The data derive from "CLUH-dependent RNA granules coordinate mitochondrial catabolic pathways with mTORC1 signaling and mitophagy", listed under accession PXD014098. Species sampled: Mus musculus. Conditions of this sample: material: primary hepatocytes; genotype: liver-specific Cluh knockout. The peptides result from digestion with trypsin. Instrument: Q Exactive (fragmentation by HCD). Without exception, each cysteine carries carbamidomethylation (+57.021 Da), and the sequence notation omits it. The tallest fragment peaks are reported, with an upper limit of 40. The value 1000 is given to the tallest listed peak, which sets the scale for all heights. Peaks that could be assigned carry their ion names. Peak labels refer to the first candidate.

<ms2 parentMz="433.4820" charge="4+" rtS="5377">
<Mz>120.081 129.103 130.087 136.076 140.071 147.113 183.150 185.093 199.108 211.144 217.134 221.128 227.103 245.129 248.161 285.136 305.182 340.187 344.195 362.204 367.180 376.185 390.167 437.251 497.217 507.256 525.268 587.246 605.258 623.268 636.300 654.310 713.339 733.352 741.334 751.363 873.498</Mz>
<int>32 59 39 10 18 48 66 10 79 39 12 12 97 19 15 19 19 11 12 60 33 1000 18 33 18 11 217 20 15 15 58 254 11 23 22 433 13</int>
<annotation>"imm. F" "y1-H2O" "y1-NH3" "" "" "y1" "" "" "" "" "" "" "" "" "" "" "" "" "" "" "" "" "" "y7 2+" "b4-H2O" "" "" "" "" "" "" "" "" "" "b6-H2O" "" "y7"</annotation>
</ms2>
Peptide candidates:
  ETFHPFVPEHHLIK 60%
Observed mass: 1729.899 Da